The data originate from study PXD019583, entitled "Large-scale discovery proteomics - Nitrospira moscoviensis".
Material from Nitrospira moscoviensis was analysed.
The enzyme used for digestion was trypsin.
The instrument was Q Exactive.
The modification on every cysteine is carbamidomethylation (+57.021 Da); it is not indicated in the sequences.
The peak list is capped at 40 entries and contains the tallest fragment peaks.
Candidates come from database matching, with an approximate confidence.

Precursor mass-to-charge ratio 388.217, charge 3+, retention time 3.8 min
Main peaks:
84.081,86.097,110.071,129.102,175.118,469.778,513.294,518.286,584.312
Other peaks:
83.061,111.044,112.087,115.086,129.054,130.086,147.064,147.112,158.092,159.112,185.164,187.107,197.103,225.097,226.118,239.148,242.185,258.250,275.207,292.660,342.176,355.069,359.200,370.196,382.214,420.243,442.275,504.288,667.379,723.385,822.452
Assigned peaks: 110.071 [Imm-H], 112.087 [Imm-R-NH3], 158.092 [y1-NH3], 159.112 [SV-CO internal], 175.118 [y1], 187.107 [SV internal], 197.103 [a2], 225.097 [b2], 226.118 [PQ internal], 292.660 [y5++], 342.176 [y3-NH3], 359.200 [y3], 382.214 [precursor-H2O+++], 420.243 [y7++], 442.275 [SVVR internal], 469.778 [y8++], 504.288 [y9-H2O++], 513.294 [y9++], 584.312 [y5], 723.385 [y6-NH3], 822.452 [y7-NH3]
Peptide call: HSVVRPQPSR
Match probability: 99%
Mods: none; Chemical formula: C49H83N19O14; Share of listed intensity explained: 65%; Bond coverage: 6 of 9; Protein: Ribosomal RNA small subunit methyltransferase E (NITMOv2_2478, A0A0K2GD58); Protein positions: 111-120; Protein's organism: Nitrospira moscoviensis; Stretches of unproven order: V4-R5, P6-Q7, P8-S9